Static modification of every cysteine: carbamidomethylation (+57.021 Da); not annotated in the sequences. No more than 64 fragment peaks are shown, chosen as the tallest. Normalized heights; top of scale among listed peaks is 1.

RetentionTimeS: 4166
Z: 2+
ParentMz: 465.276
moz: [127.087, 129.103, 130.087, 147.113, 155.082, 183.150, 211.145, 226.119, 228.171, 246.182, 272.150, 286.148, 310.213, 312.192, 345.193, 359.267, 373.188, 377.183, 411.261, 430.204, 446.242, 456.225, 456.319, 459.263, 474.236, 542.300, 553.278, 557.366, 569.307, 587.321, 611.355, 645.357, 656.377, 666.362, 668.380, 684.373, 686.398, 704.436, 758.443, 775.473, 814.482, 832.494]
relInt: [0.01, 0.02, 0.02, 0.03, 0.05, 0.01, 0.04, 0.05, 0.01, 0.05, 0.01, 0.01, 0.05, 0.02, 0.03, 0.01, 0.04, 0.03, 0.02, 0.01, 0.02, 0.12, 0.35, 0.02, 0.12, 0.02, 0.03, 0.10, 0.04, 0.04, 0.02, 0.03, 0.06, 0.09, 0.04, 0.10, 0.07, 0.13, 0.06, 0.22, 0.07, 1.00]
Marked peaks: y1 (147.113); y2 (246.182); y3 (359.267); y4 (456.319); y5 (557.366); y6 (704.436); y7 (775.473); y8 (832.494); b2 (155.082); b3 (226.119); b4 (373.188); b5 (474.236); b7 (684.373); y1-H2O (129.103); y1-NH3 (130.087); y2-H2O (228.171); y7-NH3 (758.443); y8-H2O (814.482); b5-H2O (456.225); b6-H2O (553.278); b7-H2O (666.362); a2 (127.087); a4 (345.193); a5 (446.242); a7 (656.377); PL-CO internal (183.150); PL internal (211.145); PLV internal (310.213); TPL internal (312.192); GAFT internal (377.183); TPLV internal (411.261); FTPL internal (459.263)
Top candidate: PGAFTPLVK
Confidence: near certain, 99%
Mods: none; Explained intensity: 91%; Cleavages seen: 8 of 8; Protein match: Decorin (DCN, P07585); Location: 122-130; Species: Homo sapiens; Termini: one end was not made by the enzyme

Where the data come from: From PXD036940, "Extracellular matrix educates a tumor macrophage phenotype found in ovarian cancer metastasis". The sample material stems from Homo sapiens. Decellularized tissue sections; ECM enriched, solubilized in 8 M urea, reduced, alkylated, Lys-C and trypsin digested; label-free nanoUPLC-MS/MS (Orbitrap), Mascot search. Sample conditions: clinical group: ovarian cancer metastasis; extract: ECM enrichment, urea solubilization, trypsin digest. Digested with trypsin. MS instrument: Q Exactive.